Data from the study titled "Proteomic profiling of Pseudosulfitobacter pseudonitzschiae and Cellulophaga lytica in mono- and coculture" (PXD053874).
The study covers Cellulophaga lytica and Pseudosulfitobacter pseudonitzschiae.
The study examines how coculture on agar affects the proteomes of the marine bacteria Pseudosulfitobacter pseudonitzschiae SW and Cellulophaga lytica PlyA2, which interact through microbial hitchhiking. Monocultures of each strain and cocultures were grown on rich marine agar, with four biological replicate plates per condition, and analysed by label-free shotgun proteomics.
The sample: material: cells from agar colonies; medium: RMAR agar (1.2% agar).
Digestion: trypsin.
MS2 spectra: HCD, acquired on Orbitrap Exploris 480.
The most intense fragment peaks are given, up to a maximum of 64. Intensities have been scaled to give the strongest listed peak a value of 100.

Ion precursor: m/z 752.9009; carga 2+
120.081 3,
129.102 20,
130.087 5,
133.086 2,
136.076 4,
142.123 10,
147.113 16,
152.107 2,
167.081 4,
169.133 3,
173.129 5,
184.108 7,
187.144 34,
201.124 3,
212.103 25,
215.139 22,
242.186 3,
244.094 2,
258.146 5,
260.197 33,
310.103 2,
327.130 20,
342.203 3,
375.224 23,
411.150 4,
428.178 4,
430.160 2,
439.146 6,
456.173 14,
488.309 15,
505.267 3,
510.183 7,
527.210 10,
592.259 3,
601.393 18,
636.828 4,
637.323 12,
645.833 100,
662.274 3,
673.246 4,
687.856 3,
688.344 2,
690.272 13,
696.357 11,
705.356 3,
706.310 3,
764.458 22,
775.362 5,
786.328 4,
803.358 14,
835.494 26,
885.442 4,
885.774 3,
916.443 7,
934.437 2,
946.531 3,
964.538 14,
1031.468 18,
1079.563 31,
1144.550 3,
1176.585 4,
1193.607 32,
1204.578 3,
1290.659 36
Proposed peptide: ITPNDEAYLIDLK
Posterior probability: 99%
Modifications: none | Molecular formula: C68H109N15O23 | Mass error: +3.4 ppm | Share of listed intensity explained: 80% | Species: Cellulophaga lytica | Observed mass: 1503.787 Da | Order taken from the database: none
Annotation: 147.113 (y1); 260.197 (y2); 375.224 (y3); 488.309 (y4); 601.393 (y5); 764.458 (y6); 835.494 (y7); 964.538 (y8); 1079.563 (y9); 1193.607 (y10); 1290.659 (y11); 645.833 (y11 2+); 696.357 (y12 2+); 215.139 (b2); 129.102 (y1-H2O); 130.087 (y1-NH3); 242.186 (y2-H2O); 946.531 (y8-H2O); 1176.585 (y10-NH3); 636.828 (y11-H2O 2+); 637.323 (y11-NH3 2+); 187.144 (a2); 184.108 (internal PN-CO); 212.103 (internal PN); 327.130 (internal PND); 342.203 (internal LID); 428.178 (internal TPND); 430.160 (internal NDEA); 456.173 (internal PNDE); 505.267 (internal YLID); 527.210 (internal PNDEA); 690.272 (internal PNDEAY); 136.076 (immonium Y)